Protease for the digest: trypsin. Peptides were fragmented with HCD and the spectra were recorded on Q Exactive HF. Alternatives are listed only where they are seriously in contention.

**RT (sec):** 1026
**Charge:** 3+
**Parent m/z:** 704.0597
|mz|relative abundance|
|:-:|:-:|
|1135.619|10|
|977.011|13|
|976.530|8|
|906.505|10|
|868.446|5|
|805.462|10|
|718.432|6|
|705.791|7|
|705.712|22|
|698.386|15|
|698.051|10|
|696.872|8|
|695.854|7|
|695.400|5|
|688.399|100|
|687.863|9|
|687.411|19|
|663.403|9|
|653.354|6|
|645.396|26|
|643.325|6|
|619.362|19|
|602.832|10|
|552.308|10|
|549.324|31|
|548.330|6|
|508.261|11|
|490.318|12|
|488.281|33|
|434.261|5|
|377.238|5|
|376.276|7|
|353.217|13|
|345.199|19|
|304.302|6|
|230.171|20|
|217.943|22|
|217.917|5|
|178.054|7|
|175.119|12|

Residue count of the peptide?
13 residues in total.

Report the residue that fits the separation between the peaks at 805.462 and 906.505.
The difference is 101.043, which corresponds to threonine (T), residue mass 101.048.

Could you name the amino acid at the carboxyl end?
The residue is lysine (K).

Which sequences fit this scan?
(+229.16)-K(+229.16)EGSDQTTSVENK(+229.16) [secure, 99%]

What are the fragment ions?
y1 (376.276) | y2 (490.318) | y3 (619.362) | y4 (718.432) | y5 (805.462) | y6 (906.505) | y8 (1135.619) | b5++ (488.281) | b6++ (552.308) | b7++ (602.832) | b8++ (653.354) | b9++ (696.872) | b9-H2O++ (687.863) | precursor-H2O+++ (698.051) | precursor-NH3+++ (698.386) | whole tag (230.171)

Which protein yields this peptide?
PHD finger protein 3 (Phf3, D3ZKI5), residues 678 to 690.